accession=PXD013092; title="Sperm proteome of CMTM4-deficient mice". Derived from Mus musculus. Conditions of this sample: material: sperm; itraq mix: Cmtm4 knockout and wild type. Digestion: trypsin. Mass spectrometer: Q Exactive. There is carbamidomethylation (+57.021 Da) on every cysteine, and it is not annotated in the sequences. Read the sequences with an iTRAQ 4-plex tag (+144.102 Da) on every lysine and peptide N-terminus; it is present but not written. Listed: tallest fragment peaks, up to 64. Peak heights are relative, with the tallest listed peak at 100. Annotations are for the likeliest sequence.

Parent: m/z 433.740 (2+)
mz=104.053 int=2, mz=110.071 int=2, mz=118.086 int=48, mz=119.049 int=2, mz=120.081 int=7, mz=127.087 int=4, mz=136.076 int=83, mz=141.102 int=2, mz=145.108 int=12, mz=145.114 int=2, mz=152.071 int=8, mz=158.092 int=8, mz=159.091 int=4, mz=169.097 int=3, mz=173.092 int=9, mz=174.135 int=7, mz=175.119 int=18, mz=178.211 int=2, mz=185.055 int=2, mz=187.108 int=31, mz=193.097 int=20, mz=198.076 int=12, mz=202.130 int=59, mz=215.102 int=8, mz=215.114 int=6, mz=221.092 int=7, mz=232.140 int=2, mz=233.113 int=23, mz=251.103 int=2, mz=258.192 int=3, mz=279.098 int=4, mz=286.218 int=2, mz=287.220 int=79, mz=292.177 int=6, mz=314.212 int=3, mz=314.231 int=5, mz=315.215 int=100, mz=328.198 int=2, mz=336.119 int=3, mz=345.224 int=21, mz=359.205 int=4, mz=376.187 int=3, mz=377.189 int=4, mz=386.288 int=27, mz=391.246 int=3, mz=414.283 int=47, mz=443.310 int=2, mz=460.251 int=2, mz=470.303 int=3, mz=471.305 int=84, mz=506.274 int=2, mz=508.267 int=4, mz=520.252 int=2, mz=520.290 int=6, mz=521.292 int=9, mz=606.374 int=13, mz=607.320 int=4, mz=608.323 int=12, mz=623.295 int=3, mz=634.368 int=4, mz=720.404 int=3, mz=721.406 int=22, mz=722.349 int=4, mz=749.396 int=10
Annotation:
mz,ion
118.09,y1+
233.11,y2+
202.13,b1+
315.22,b2+
414.28,b3+
471.31,b4+
634.37,b5+
749.40,b6+
215.10,y2-H2O+
174.14,a1+
287.22,a2+
386.29,a3+
443.31,a4+
606.37,a5+
193.10,internal GY-CO
221.09,internal GY
251.10,internal YD-CO
279.10,internal YD
336.12,internal GYD
136.08,imm(Y)
145.11,intact tag
Assignment: GIVGYDV
Est. probability: 99%
Mods: only the fixed ones | Chemical formula: C37[13C]3H63N8[15N]O12 | Monoisotopic mass: 865.4667 Da | Observed mass: 865.465 Da